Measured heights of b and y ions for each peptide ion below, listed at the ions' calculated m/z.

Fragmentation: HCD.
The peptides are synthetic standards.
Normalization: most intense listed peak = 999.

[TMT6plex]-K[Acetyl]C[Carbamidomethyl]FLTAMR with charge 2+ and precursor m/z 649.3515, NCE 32
<peaks>
175.119 [999] = y1;
377.197 [90] = y3;
400.276 [629] = b1;
410.733 [110] = b4++;
461.257 [200] = b5++;
478.244 [80] = y4;
560.306 [170] = b2;
591.328 [70] = y5;
707.375 [330] = b3;
738.397 [110] = y6;
820.459 [310] = b4;
898.427 [599] = y7;
921.507 [270] = b5;
992.544 [430] = b6;
1123.584 [290] = b7
</peaks>

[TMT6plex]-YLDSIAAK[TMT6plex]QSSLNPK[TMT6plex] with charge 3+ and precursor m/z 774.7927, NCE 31
<peaks>
376.276 [200] = y1;
393.234 [280] = b1;
473.328 [909] = y2;
506.318 [150] = b2;
587.371 [270] = y3;
621.345 [779] = b3;
660.900 [380] = b8++;
680.422 [190] = y8++;
700.456 [150] = y4;
708.377 [120] = b4;
715.940 [240] = y9++;
724.929 [430] = b9++;
751.459 [330] = y10++;
768.445 [410] = b10++;
787.488 [170] = y5;
808.001 [100] = y11++;
811.961 [260] = b11++;
821.461 [210] = b5;
851.517 [999] = y12++;
868.503 [310] = b12++;
874.520 [250] = y6;
892.498 [150] = b6;
909.030 [300] = y13++;
925.525 [919] = b13++;
963.535 [110] = b7;
965.572 [400] = y14++;
1002.578 [190] = y7;
1850.042 [20] = b13
</peaks>

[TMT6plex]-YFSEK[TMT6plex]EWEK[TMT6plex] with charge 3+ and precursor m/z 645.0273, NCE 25
<peaks>
376.276 [599] = y1;
393.234 [440] = b1;
505.318 [260] = y2;
540.302 [200] = b2;
557.321 [270] = b5++;
589.353 [919] = y5++;
621.842 [999] = b6++;
627.334 [70] = b3;
653.874 [70] = y6++;
691.398 [599] = y3;
697.390 [350] = y7++;
714.882 [280] = b7++;
756.377 [350] = b4;
770.924 [729] = y8++;
779.403 [500] = b8++;
820.440 [150] = y4
</peaks>

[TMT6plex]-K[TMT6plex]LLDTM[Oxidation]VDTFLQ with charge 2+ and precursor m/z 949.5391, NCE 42
<peaks>
147.076 [999] = y1;
260.160 [466] = y2;
587.428 [632] = b1;
588.857 [766] = b6++;
638.391 [133] = b7++;
695.904 [666] = b8++;
700.512 [233] = b2;
746.428 [67] = b9++;
813.596 [200] = b3;
928.623 [632] = b4;
1029.671 [200] = b5;
1176.706 [33] = b6
</peaks>

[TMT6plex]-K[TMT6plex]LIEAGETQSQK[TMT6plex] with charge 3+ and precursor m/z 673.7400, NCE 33
<peaks>
350.760 [222] = b2++;
376.276 [777] = y1;
407.302 [333] = b3++;
471.823 [777] = b4++;
504.334 [333] = y2;
507.342 [333] = b5++;
535.852 [555] = b6++;
591.366 [999] = y3;
600.374 [777] = b7++;
650.897 [666] = b8++;
714.927 [555] = b9++;
719.425 [333] = y4;
758.443 [222] = b10++;
820.473 [222] = y5;
1006.537 [111] = y7;
1077.574 [111] = y8;
1206.616 [222] = y9
</peaks>